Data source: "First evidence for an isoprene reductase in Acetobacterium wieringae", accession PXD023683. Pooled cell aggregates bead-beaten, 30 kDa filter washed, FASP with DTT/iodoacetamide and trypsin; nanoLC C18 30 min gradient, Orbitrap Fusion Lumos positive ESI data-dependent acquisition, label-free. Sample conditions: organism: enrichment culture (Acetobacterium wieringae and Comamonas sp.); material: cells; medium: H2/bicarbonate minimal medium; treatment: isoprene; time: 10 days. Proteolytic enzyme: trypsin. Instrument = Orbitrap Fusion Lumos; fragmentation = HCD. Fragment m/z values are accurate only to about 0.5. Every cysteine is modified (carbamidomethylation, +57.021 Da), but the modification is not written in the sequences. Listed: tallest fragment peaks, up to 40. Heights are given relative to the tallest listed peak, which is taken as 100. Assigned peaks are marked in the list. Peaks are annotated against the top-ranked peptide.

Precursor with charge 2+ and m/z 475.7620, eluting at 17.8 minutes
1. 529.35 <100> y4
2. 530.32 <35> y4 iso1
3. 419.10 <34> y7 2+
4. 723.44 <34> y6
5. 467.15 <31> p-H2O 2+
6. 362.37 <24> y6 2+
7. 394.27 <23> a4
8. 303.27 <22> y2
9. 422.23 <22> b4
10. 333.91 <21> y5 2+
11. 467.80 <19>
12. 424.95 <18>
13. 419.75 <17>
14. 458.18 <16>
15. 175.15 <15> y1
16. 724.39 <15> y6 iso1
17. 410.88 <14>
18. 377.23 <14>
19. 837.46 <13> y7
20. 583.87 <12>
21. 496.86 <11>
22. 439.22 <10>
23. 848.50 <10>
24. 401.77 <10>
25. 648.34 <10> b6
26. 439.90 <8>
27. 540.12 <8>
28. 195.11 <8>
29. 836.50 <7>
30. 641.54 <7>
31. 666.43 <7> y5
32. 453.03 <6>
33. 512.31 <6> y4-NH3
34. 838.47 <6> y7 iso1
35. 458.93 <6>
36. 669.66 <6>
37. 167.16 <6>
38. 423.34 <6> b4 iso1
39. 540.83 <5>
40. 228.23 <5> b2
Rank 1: LNGHPEKR (99%)
Molecular formula: C40H67N15O12
Theoretical neutral mass: 949.5094 Da
Precursor mass error: +0.1 ppm
Intensity explained: 66%
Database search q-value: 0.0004
Neutral mass: 949.509 Da
Order taken from the database: P5-E6